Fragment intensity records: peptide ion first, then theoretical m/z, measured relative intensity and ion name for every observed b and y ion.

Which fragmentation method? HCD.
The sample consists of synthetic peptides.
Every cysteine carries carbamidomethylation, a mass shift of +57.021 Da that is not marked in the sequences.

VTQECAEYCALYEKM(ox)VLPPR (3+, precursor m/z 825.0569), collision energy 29
Peak: 175.119, Intensity: 9 y1
Peak: 201.123, Intensity: 19 b2
Peak: 329.182, Intensity: 8 b3
Peak: 369.224, Intensity: 100 y3
Peak: 428.757, Intensity: 4 y7²⁺
Peak: 458.225, Intensity: 10 b4
Peak: 482.309, Intensity: 17 y4
Peak: 493.279, Intensity: 5 y8²⁺
Peak: 574.810, Intensity: 8 y9²⁺
Peak: 581.377, Intensity: 7 y5
Peak: 666.871, Intensity: 9 y11²⁺
Peak: 728.412, Intensity: 12 y6
Peak: 746.886, Intensity: 19 y12²⁺
Peak: 828.418, Intensity: 31 y13²⁺
Peak: 856.507, Intensity: 10 y7
Peak: 892.939, Intensity: 21 y14²⁺
Peak: 928.458, Intensity: 36 y15²⁺
Peak: 985.550, Intensity: 11 y8
Peak: 1008.473, Intensity: 35 y16²⁺
Peak: 1072.994, Intensity: 40 y17²⁺
Peak: 1137.024, Intensity: 13 y18²⁺
Peak: 1148.613, Intensity: 15 y9
Peak: 1261.697, Intensity: 5 y10
Peak: 1332.734, Intensity: 6 y11

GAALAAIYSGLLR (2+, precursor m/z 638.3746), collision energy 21
Peak: 175.119, Intensity: 7 y1
Peak: 200.103, Intensity: 23 b3
Peak: 313.187, Intensity: 30 b4
Peak: 384.224, Intensity: 55 b5
Peak: 455.261, Intensity: 53 b6
Peak: 458.309, Intensity: 30 y4
Peak: 538.827, Intensity: 15 y10²⁺
Peak: 545.341, Intensity: 29 y5
Peak: 568.345, Intensity: 33 b7
Peak: 708.404, Intensity: 100 y6
Peak: 731.409, Intensity: 18 b8
Peak: 818.441, Intensity: 17 b9
Peak: 821.488, Intensity: 61 y7
Peak: 892.525, Intensity: 87 y8
Peak: 963.562, Intensity: 73 y9

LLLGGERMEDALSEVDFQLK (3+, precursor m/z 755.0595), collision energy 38
Peak: 147.113, Intensity: 40 y1
Peak: 227.175, Intensity: 100 b2
Peak: 260.197, Intensity: 46 y2
Peak: 340.259, Intensity: 5 b3
Peak: 388.255, Intensity: 24 y3
Peak: 535.324, Intensity: 44 y4
Peak: 650.351, Intensity: 39 y5
Peak: 749.419, Intensity: 24 y6
Peak: 878.462, Intensity: 15 y7
Peak: 962.459, Intensity: 12 y17²⁺
Peak: 965.494, Intensity: 43 y8
Peak: 1002.491, Intensity: 8 b18²⁺
Peak: 1019.002, Intensity: 28 y18²⁺
Peak: 1114.556, Intensity: 37 b10
Peak: 1185.593, Intensity: 25 b11